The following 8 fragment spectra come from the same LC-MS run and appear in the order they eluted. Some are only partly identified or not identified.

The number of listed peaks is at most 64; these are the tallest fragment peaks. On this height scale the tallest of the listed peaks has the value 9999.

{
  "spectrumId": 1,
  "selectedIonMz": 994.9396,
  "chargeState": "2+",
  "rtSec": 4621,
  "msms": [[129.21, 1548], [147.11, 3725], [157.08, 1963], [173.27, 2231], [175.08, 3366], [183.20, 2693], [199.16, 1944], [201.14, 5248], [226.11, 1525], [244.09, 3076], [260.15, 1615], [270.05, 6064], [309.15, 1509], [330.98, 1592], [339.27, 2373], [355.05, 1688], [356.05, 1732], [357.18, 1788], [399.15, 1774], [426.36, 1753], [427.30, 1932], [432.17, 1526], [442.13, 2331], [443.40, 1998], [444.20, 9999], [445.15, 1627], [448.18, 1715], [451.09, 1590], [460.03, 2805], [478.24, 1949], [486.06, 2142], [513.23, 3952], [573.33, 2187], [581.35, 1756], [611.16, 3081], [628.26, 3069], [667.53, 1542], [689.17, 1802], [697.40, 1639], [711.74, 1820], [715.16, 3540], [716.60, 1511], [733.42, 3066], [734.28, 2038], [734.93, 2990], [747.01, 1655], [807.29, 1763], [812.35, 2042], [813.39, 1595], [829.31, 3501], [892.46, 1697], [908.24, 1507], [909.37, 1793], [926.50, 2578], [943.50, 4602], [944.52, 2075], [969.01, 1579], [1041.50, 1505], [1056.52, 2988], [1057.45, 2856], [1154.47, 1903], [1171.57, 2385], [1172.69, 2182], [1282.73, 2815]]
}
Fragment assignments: y1 = 147.11, y4 = 444.20, y5 = 611.16, y9 = 1041.50, y10 = 1154.47, y14(2+) = 807.29, b2 = 201.14, y1-H2O = 129.21, y4-NH3 = 427.30, y5-H3PO4 = 513.23, y6-H3PO4 = 628.26, y8-H3PO4 = 829.31, y8-H2O = 909.37, y9-H3PO4 = 943.50, y10-H3PO4 = 1056.52, y11-H3PO4 = 1171.57, b2-H2O = 183.20, b3-H2O = 270.05, b4-H2O = 357.18, b6-H2O = 573.33, a2 = 173.27, y2 or a3 = 260.15, y7-H3PO4 or y13-H3PO4(2+) = 715.16, y4+i = 445.15, y9-H3PO4+i = 944.52, y11-H3PO4+i = 1172.69
Top candidate: LSSSSEQDLNNSDS(ph)PSIK isolated at M+1 (95%)
Share of listed intensity explained: 51%; Source protein: CCR4-NOT transcriptional complex subunit CAF120 (CAF120, P53836); Location: 490-507

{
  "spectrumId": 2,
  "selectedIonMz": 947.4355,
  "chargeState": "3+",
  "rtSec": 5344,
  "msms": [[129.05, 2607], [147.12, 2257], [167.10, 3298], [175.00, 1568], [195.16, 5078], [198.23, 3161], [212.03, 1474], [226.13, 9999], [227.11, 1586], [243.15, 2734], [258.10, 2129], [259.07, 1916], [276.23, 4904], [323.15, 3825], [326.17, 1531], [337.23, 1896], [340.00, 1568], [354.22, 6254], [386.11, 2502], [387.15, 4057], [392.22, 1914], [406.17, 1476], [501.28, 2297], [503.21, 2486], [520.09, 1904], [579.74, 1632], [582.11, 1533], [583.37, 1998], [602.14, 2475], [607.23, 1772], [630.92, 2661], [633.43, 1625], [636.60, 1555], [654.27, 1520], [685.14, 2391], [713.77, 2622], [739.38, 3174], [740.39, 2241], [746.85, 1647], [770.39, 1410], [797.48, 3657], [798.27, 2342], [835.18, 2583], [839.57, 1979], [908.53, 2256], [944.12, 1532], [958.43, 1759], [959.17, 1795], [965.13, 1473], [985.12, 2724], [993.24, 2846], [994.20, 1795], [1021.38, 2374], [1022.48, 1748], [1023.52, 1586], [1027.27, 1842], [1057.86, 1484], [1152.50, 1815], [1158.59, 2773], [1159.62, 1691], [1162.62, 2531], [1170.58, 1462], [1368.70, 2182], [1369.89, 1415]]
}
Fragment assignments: y1 = 147.12, y2 = 276.23, y4 = 520.09, y5 = 607.23, y7 = 835.18, y10 = 1158.59, y12 = 1368.70, y12(2+) = 685.14, y14(2+) = 797.48, b4 = 501.28, y1-H2O = 129.05, y4-NH3 = 503.21, b3-H2O = 386.11, b6-H2O = 739.38, b2-H2O or y2-H2O = 258.10, b3-NH3 or y3-H2O = 387.15, b8 or y9 = 1021.38, y10+i = 1159.62, y12+i = 1369.89
Top candidate: QM(ox)QPQQPS(ph)PQPQPIHSVDLSDEEK isolated at M+1 (99%)
Share of listed intensity explained: 32%; Source protein: Vacuolar protein sorting-associated protein 27 (VPS27, P40343); Location: 332-355

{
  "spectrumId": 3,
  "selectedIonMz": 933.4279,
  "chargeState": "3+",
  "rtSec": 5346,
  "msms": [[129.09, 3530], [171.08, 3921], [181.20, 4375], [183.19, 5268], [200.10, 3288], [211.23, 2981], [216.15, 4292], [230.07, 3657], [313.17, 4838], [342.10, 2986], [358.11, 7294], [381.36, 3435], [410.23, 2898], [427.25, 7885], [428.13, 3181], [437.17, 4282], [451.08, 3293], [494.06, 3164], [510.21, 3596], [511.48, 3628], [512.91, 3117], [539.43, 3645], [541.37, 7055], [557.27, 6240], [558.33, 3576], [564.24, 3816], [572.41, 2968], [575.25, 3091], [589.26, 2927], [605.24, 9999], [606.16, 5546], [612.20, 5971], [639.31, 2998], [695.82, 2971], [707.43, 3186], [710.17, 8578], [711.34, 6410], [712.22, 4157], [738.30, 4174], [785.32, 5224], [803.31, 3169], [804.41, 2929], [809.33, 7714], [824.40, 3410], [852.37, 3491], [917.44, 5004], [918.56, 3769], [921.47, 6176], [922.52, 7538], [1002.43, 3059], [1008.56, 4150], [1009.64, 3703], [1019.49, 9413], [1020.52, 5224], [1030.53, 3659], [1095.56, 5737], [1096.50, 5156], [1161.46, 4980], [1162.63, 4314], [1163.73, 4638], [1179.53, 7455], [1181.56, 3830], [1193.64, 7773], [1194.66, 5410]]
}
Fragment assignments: y3 = 358.11, y5 = 639.31, y6 = 710.17, y7 = 809.33, y8 = 922.52, y9 = 1019.49, y11 = 1193.64, b5 = 575.25, b12 = 1179.53, b16(2+) = 803.31, y1-H2O = 129.09, y4-H3PO4 = 427.25, y5-H3PO4 = 541.37, y8-H3PO4 = 824.40, y9-H3PO4 = 921.47, y11-H3PO4 = 1095.56, b3-H2O = 342.10, y10-H3PO4 or b10 = 1008.56, y4-H3PO4+i = 428.13, y9+i = 1020.52, y11+i = 1194.66
Top candidate: EDDNTPAGHAGNPTNISSPIVANS(ph)PNK isolated at M+1 (99%)
Share of listed intensity explained: 40%; Source protein: Nucleoporin ASM4 (ASM4, Q05166); Location: 441-467

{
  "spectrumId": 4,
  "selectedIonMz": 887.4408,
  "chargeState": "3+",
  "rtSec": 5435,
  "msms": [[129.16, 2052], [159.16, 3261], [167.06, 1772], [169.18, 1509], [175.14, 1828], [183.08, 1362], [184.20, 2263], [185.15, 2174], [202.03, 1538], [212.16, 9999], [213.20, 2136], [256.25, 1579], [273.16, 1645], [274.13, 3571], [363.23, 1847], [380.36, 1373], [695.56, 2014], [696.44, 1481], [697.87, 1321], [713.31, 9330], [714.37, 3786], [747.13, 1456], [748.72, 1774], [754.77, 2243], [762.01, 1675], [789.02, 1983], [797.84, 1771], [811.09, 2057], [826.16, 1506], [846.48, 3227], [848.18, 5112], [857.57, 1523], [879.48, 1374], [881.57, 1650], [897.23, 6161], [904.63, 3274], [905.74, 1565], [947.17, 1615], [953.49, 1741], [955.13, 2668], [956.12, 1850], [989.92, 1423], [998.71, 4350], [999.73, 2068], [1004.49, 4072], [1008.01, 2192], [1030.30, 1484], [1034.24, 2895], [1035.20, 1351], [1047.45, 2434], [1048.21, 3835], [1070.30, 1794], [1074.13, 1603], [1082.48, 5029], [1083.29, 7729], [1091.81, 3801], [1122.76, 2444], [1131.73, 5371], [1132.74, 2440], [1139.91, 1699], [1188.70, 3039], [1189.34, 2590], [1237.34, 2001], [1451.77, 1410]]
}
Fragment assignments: y1 = 175.14, y7 = 713.31, y15(2+) = 811.09, y16(2+) = 846.48, y17(2+) = 897.23, y18(2+) = 953.49, y20(2+) = 1047.45, y21(2+) = 1083.29, y22(2+) = 1131.73, y23(2+) = 1188.70, y24(2+) = 1237.34, y9-H3PO4 = 879.48, y15-H3PO4(2+) = 762.01, y17-H3PO4(2+) = 848.18, y18-H3PO4(2+) = 904.63, y19-H3PO4(2+) = 955.13, y20-H3PO4(2+) = 998.71, y21-H3PO4(2+) = 1034.24, y21-H2O(2+) = 1074.13, y22-H2O(2+) = 1122.76, y23-H3PO4(2+) = 1139.91, b2-H2O = 169.18, a2 = 159.16, a3 = 256.25, y22(3+) or b16-H2O(2+) = 754.77, y7+i = 714.37
Top candidate: SVPNPASTLTASQSNARPS(ph)PPTAATR isolated at M+1 (80%); or SVPNPASTLTASQSNARPSPPT(ph)AATR isolated at M+1 (5%); or SVPNPASTLTASQS(ph)NARPSPPTAATR isolated at M+1 (5%)
Positional isomers that this scan does not fully resolve.
Source protein: Myosin-5 (MYO5, Q04439); Location: 1027-1052

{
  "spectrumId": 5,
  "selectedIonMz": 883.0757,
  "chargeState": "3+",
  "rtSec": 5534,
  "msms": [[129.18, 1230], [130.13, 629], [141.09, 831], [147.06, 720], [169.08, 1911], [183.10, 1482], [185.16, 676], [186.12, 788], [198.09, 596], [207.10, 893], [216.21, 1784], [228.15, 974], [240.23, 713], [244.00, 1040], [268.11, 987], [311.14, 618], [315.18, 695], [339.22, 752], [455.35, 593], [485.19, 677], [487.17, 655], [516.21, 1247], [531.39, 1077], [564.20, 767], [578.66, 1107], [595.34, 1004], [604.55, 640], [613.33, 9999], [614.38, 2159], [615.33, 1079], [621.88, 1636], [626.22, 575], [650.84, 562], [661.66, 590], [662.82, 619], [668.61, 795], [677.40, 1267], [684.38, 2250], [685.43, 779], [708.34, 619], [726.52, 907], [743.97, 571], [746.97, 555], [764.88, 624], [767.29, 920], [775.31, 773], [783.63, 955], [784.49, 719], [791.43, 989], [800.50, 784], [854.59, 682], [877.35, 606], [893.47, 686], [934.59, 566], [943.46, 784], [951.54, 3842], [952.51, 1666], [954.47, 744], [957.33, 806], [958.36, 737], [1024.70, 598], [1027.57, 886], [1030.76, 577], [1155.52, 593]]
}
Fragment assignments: y1 = 147.06, y5 = 516.21, y6 = 613.33, y7 = 684.38, y8 = 783.63, y9 = 854.59, y10 = 951.54, b2 = 244.00, b8 = 957.33, y1-H2O = 129.18, y2-H2O = 186.12, y6-H2O = 595.34, y10-NH3 = 934.59, b10-H2O = 1155.52, b11-H3PO4(2+) = 621.88, a2 = 216.21, y6+i = 614.38, y7+i = 685.43, y10+i = 952.51
Top candidate: NESFHDNLSES(ph)QVQPAVAPPNTGK isolated at M+1 (50%); or NESFHDNLS(ph)ESQVQPAVAPPNTGK isolated at M+1 (45%)
Positional isomers that this scan does not fully resolve.
Source protein: Low-affinity glucose transporter HXT1 (HXT1, P32465); Location: 36-59

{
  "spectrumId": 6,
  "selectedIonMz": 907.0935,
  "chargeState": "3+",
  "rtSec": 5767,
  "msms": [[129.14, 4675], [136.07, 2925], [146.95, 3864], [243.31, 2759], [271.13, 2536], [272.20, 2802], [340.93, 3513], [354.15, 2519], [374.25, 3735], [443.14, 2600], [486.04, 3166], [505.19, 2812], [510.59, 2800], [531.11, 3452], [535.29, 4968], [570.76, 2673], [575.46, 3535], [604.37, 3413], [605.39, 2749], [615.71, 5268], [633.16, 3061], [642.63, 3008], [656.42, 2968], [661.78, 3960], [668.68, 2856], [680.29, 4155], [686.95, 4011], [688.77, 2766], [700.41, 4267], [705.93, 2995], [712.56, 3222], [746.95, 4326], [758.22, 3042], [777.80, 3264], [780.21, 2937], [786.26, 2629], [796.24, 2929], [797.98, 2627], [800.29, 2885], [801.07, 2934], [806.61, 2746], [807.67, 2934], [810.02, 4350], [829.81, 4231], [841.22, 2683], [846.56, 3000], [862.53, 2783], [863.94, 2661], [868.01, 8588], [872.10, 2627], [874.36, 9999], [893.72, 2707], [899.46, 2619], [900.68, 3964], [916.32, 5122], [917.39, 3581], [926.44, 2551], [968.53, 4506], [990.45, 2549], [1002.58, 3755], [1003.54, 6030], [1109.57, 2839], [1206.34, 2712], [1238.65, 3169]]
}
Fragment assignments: y5 = 575.46, y8 = 916.32, y9 = 1003.54, y14(2+) = 800.29, b2(2+) = 136.07, b4(2+) = 271.13, b7 = 862.53, b8 = 990.45, b12(2+) = 758.22, b13(3+) = 535.29, y8-NH3 = 899.46, prec-H3PO4(3+) = 874.36, y8+i = 917.39
Top candidate: LRRDSFSQENS(ph)DSLSPEDSILSR isolated at M+1 (40%); or LRRDSFSQENSDS(ph)LSPEDSILSR isolated at M+1 (20%); or LRRDSFSQENSDSLS(ph)PEDSILSR isolated at M+1 (15%); or LRRDSFS(ph)QENSDSLSPEDSILSR isolated at M+1 (5%)
Positional isomers that this scan does not fully resolve.

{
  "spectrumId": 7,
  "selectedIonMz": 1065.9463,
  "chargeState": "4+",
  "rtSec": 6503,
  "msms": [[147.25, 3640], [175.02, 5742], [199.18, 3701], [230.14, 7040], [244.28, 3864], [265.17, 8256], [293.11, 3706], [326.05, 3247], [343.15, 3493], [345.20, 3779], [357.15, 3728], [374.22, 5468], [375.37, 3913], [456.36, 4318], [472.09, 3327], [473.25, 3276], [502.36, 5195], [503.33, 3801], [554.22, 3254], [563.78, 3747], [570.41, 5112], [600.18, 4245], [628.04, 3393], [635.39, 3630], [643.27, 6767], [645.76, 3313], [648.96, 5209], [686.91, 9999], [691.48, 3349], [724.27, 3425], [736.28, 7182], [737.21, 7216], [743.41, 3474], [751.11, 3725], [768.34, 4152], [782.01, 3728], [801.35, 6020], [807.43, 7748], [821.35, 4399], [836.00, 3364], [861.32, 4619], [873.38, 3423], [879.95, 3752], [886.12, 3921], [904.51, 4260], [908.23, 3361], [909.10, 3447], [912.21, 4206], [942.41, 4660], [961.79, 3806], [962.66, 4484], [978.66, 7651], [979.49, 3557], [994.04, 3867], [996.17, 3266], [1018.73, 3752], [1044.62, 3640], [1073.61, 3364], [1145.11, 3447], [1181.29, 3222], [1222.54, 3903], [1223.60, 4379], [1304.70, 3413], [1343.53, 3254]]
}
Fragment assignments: y1 = 175.02, y3 = 374.22, y4 = 502.36, y6 = 736.28, y7 = 807.43, y9 = 978.66, y11 = 1222.54, y9+i = 979.49
Top candidate: DTSNNNNS(ph)NVNDEDNDLLTQDNNPQTADEGNASFQAQR isolated at M+1 (35%); or DTSNNNNSNVNDEDNDLLT(ph)QDNNPQTADEGNASFQAQR isolated at M+1 (15%); or DT(ph)SNNNNSNVNDEDNDLLTQDNNPQTADEGNASFQAQR isolated at M+1 (10%); or DTS(ph)NNNNSNVNDEDNDLLTQDNNPQTADEGNASFQAQR isolated at M+1 (10%)
Positional isomers that this scan does not fully resolve.

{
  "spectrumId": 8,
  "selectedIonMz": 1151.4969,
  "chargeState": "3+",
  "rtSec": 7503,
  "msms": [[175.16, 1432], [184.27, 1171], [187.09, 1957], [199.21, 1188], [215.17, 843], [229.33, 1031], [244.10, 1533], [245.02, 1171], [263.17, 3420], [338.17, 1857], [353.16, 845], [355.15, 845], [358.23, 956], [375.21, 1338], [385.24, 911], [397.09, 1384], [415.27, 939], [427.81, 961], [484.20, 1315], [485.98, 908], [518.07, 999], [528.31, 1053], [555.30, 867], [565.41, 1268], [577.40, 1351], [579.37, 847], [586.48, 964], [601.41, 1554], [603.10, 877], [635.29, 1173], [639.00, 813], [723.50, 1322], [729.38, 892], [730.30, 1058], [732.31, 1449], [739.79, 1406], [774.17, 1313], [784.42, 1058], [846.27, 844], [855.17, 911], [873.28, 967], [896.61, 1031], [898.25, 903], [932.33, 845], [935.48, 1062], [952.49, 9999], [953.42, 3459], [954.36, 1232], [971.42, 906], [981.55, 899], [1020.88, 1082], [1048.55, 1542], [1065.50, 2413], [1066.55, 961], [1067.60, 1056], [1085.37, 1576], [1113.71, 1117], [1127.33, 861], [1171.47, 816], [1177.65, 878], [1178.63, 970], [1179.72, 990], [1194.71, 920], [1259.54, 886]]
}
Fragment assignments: y1 = 175.16, y3 = 375.21, y6 = 732.31, y8 = 952.49, y9 = 1065.50, y10 = 1178.63, b2 = 215.17, b10 = 1171.47, b21(2+) = 1194.71, y3-NH3 = 358.23, b4-H3PO4 = 385.24, b5-H3PO4 = 484.20, a2 = 187.09, y8+i = 953.42, y9+i = 1066.55
Top candidate: TIT(ph)SVDETDEDVGDEN(deam)DQETLIGYENNSIR (35%); or TITS(ph)VDETDEDVGDENDQETLIGYENNSIR isolated at M+1 (15%); or TITSVDET(ph)DEDVGDENDQETLIGYENNSIR isolated at M+1 (15%); or TIT(ph)SVDETDEDVGDENDQETLIGYENNSIR isolated at M+1 (10%)

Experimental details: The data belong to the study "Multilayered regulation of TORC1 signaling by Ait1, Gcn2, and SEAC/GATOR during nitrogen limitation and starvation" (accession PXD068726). The sample was prepared from Saccharomyces cerevisiae. The study examines how the TORC1 regulators Ait1, Gcn2 and SEAC/GATOR tune TORC1 signalling in budding yeast as cells shift from glutamine to proline medium and then to complete nitrogen starvation. Phosphoproteomics, with total protein measured from the enrichment flow-through, is compared across mutant strains and nitrogen conditions. Protease for the digest: trypsin. Analysis was carried out on Orbitrap Fusion Lumos. The fragment scans are low resolution (about ±0.5 m/z).